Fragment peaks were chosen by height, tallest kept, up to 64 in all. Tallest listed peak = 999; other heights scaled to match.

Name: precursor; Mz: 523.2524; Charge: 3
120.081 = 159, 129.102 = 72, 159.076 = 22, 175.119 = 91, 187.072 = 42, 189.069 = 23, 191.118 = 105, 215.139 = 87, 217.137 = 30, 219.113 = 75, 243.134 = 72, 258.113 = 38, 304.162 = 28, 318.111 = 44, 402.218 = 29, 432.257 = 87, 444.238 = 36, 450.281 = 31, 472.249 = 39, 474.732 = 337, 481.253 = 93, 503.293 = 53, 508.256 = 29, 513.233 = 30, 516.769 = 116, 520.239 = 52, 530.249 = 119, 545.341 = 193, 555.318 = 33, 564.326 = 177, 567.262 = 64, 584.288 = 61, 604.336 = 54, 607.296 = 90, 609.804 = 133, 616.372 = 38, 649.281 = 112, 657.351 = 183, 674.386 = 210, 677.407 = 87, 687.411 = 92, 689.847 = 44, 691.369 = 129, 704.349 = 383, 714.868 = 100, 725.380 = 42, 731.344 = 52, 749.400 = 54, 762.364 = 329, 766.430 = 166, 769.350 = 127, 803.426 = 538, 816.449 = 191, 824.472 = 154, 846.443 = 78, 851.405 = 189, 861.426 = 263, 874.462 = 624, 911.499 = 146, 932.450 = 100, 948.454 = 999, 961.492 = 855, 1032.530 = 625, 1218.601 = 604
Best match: FAMGEASAEELKER - confident, 99%
Modifications: none; Formula: C66H106N18O24S; Monoisotopic mass: 1566.7348 Da; Precursor error: +0.4 ppm; Explained intensity: 50%; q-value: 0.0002; Precursor neutral mass: 1566.735 Da
Fragment ions: [(175.119, "y1"), (304.162, "y2"), (432.257, "y3"), (545.341, "y4"), (674.386, "y5"), (803.426, "y6"), (402.218, "y6(2+)"), (874.462, "y7"), (961.492, "y8"), (481.253, "y8(2+)"), (1032.530, "y9"), (516.769, "y9(2+)"), (1218.601, "y11"), (609.804, "y11(2+)"), (219.113, "b2"), (657.351, "y5-17"), (472.249, "y8-18(2+)"), (508.256, "y9-17(2+)"), (191.118, "a2"), (159.076, "int AS"), (187.072, "int GE"), (189.069, "int MG"), (215.139, "int EL-28"), (243.134, "int EL"), (318.111, "int MGE"), (120.081, "immonium F")]

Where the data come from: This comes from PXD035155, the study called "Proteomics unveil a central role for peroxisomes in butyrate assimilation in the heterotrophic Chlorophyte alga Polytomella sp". Derived from Polytomella sp. SAG 198.80. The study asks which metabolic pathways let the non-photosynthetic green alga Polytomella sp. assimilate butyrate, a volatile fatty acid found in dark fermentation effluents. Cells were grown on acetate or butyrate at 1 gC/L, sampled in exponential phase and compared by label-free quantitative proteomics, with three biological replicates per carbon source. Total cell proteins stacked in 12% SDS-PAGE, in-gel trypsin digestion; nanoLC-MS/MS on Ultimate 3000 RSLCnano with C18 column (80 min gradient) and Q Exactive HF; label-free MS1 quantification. Conditions of this sample: strain: SAG 198.80; material: cells; medium: HBP medium with butyrate (1 gC/L); time: exponential growth phase. Proteolytic enzyme: trypsin. Data were collected on Q Exactive HF.